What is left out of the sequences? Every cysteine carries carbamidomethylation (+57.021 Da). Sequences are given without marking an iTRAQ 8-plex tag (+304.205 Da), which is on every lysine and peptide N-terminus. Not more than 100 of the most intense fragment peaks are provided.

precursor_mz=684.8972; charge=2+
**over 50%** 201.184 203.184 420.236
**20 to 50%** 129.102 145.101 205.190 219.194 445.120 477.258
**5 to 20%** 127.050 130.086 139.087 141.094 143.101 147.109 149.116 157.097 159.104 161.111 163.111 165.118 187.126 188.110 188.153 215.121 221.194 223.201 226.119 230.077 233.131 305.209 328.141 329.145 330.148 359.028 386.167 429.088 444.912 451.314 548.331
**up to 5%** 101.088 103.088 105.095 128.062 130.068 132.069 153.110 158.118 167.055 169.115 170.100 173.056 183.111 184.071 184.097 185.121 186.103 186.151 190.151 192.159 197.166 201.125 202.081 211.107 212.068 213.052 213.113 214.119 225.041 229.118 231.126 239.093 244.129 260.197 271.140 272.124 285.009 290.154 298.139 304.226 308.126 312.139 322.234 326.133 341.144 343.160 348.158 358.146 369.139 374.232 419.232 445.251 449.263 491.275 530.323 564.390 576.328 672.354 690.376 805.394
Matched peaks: intact tag at 305.21 | b(1)+ at 420.24 | a(2)+ at 449.26 | y(1)+ at 451.31 | b(2)+ at 477.26 | a(3)+ at 548.33 | y(2)+ at 564.39 | b(3)+ at 576.33 | b(4)-H2O+ at 672.35 | b(4)+ at 690.38 | b(5)+ at 805.39
Best match: DGVNDIK, 90%
Molecular formula: C45[13C]14H101N15[15N]2O19 | Monoisotopic mass: 1367.7870 Da | Share of listed intensity explained: 15% | Bond coverage: 6 of 6 | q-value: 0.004 | From protein: cAMP-dependent protein kinase catalytic subunit beta (Prkacb, Q05759) | Position in protein: 270-276 | Observed mass: 1367.780 Da

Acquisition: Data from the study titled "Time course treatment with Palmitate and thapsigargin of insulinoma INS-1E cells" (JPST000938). Sample: Rattus rattus. The sample: material: INS-1E insulinoma cells; strain: INS-1E. Protease used: trypsin. Measured on LTQ Orbitrap Velos (HCD).